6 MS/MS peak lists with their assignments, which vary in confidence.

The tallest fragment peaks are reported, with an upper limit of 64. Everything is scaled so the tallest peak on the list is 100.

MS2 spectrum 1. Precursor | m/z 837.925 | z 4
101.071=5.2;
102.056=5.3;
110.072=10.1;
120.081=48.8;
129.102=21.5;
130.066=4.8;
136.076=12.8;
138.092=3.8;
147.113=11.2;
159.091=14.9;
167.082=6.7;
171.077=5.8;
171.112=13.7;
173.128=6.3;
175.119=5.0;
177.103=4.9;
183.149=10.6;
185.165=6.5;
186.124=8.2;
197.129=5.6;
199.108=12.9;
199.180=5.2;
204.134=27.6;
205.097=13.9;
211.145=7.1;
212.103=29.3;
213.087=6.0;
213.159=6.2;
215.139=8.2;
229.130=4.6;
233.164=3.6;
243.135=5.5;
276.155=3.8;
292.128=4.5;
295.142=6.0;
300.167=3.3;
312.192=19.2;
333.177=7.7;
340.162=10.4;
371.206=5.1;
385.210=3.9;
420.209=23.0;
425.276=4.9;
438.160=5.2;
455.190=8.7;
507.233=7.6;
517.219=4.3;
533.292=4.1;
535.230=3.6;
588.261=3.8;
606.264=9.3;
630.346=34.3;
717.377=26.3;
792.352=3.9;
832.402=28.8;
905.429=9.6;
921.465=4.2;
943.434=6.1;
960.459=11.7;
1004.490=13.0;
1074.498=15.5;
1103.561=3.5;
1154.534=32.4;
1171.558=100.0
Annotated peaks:
101.071: immonium Q
102.056: immonium E
120.081: immonium F
129.102: y1-H2O+
147.113: y1+
159.091: immonium W
177.103: a2+
186.124: y2-H2O+
204.134: y2+
205.097: b2+
292.128: b3+
300.167: int NGK
312.192: int PLT
333.177: y3+
340.162: int PNQ
371.206: int AWL
455.190: int PNQD
507.233: a5+
517.219: b5-H2O+
535.230: b5+
588.261: b6-H2O+
606.264: b6+
792.352: b7+
905.429: b8+
1004.490: b9+
1103.561: b10+
Putative peptide: FGSGWAWLVVNNGKLEITSTPNQDSPLTEGK at M+3 - low, 55%; else FGSGWAWLVVNN[+0.9840]GKLEITSTPNQDSPLTEGK at M+2 - very low, 25%
Either deamidation, or the instrument picked a heavier isotope.

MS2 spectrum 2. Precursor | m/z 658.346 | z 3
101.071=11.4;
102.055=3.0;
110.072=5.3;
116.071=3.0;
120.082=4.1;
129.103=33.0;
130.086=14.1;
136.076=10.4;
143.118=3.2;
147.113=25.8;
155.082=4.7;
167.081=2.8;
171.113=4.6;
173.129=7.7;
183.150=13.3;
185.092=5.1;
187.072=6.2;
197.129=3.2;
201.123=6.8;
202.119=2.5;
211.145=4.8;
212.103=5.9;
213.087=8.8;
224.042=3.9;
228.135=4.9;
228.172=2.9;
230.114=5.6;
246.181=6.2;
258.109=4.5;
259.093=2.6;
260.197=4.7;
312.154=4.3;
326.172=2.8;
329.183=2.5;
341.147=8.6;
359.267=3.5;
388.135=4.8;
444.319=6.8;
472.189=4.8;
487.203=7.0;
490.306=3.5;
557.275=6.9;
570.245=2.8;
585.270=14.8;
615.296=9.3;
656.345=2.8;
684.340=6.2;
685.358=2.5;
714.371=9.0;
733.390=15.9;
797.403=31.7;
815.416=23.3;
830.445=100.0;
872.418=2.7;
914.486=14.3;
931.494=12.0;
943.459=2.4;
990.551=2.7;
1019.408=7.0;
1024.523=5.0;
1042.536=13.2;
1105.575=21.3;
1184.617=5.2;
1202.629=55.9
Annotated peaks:
101.071: immonium Q
102.055: immonium E
129.103: y1-H2O+
130.086: y1-NH3+
147.113: y1+
155.082: int PG
173.129: int VT-CO
187.072: int GE
201.123: int VT
202.119: int QT-CO
211.145: b2-NH3+
212.103: int PGG
228.135: int VQ
228.172: b2+
230.114: int QT
246.181: y2+
259.093: int DE[+14.0157]
326.172: b3-NH3+
329.183: int TVQ
341.147: int PGGE
359.267: y3+
388.135: int DE[+14.0157]E
472.189: int PGGEM
487.203: int VDE[+14.0157]E
490.306: y4+
585.270: int PGGEML
615.296: b5+
714.371: b6+
733.390: y7+
797.403: b7-H2O+
815.416: b7+
830.445: y8+
914.486: b8+
931.494: y9+
1024.523: b9-H2O+
1042.536: b9+
Putative peptide: KVDE[+14.0157]EVTVQTPGGEMLVK - low, 40%; else KVDEE[+14.0157]VTVQTPGGEMLVK - low, 40%; else KVD[+14.0157]EEVTVQTPGGEMLVK - very low, 5%
Positional isomers that this scan does not fully resolve.

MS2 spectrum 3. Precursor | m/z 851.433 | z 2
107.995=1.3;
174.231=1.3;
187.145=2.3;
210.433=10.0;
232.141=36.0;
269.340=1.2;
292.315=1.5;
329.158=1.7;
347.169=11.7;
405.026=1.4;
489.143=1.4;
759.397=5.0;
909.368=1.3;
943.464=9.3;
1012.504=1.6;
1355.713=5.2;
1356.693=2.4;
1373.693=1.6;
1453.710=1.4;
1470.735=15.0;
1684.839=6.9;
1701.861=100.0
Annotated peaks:
232.141: y2+
329.158: y3-H2O+
347.169: y3+
759.397: y7+
943.464: b8+
1355.713: b12+
1453.710: b13-NH3+
1470.735: b13+
1701.861: precursor+
Putative peptide: RMLQEAVDALIDN[+0.9840]GR - low, 60%

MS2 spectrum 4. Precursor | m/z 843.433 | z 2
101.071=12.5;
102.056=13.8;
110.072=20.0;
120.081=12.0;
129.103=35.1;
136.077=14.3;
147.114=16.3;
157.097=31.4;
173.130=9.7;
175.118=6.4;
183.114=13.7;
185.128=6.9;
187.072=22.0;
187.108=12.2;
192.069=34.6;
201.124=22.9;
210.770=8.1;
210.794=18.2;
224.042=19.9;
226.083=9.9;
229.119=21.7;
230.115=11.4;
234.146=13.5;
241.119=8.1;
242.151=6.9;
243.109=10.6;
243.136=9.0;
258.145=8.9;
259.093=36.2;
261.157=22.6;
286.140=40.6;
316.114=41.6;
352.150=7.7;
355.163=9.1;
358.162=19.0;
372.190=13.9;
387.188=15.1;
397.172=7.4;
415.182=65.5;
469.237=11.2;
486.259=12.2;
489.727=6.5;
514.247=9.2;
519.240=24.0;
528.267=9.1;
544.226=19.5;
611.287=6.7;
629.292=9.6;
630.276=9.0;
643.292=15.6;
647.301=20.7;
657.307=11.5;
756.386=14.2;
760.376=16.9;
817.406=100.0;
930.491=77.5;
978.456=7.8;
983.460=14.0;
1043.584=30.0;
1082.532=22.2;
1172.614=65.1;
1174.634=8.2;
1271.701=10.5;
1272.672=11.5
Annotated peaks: no assignments
Putative peptide: unassigned

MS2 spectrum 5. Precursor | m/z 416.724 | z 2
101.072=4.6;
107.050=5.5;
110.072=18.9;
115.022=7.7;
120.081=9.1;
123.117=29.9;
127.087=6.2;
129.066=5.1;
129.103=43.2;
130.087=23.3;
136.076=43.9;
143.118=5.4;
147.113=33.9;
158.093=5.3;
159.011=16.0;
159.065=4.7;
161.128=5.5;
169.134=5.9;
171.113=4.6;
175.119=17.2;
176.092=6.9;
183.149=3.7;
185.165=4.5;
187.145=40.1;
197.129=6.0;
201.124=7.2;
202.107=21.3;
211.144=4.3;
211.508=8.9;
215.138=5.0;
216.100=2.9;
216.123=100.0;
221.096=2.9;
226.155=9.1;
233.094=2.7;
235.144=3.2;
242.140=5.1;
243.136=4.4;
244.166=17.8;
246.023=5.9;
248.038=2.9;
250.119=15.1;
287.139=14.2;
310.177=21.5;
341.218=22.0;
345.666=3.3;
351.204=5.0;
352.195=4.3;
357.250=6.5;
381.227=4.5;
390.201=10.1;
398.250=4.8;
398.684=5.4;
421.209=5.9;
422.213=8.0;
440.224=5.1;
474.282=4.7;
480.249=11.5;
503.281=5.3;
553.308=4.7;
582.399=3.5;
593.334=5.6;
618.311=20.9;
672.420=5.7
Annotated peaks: no assignments
Putative peptide: not identified

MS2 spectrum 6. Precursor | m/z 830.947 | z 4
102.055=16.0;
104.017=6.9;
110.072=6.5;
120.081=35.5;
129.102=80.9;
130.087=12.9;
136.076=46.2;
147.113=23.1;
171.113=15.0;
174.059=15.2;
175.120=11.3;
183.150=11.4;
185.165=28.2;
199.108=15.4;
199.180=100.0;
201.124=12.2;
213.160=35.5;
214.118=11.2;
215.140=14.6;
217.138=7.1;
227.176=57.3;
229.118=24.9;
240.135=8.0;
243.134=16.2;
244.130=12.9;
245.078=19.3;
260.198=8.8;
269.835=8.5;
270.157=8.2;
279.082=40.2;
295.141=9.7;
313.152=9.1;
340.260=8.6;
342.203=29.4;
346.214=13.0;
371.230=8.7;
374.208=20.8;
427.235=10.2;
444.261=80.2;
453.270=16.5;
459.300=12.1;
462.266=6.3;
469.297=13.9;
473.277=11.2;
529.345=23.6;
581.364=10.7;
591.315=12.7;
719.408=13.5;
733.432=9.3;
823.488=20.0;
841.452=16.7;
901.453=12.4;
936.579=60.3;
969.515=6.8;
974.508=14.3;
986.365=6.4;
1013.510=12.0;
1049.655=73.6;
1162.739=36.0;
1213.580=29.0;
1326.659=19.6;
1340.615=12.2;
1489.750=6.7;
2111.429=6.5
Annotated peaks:
102.055: immonium E
110.072: immonium H
129.102: y1-H2O+
130.087: y1-NH3+
136.076: immonium Y
147.113: y1+
171.113: int PT-CO
199.108: int PT
199.180: a2+
201.124: int LD-CO
215.140: int LE-CO
227.176: b2+
229.118: int LD
243.134: int LE
245.078: int DE
260.198: y2+
295.141: int PTN-H2O
313.152: int PTN
340.260: b3+
342.203: int LLD
371.230: int LEK
444.261: y3-H2O+
453.270: int PEIL
462.266: y3+
469.297: b4+
591.315: y4+
823.488: b7+
841.452: y6+
901.453: y14++
936.579: b8+
969.515: y7+
1049.655: b9+
1162.739: b10+
1213.580: y9+
1326.659: y10+
1489.750: y11+
Putative peptide: LLLEKPEILLLDEPTNYLDEQHIEW[+15.9949]LK - fairly high, 90%
Chemical formula: C154H242N34O47 | Matched intensity: 69%

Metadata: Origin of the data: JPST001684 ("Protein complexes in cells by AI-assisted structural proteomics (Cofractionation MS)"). Species sampled: Bacillus subtilis subsp. subtilis str. 168. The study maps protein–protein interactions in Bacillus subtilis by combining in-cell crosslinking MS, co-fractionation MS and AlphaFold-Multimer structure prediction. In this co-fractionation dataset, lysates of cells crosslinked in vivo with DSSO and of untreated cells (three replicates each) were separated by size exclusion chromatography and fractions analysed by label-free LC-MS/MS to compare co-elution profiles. Proteins were subjected to digestion with trypsin. Note that the instrument was Q Exactive.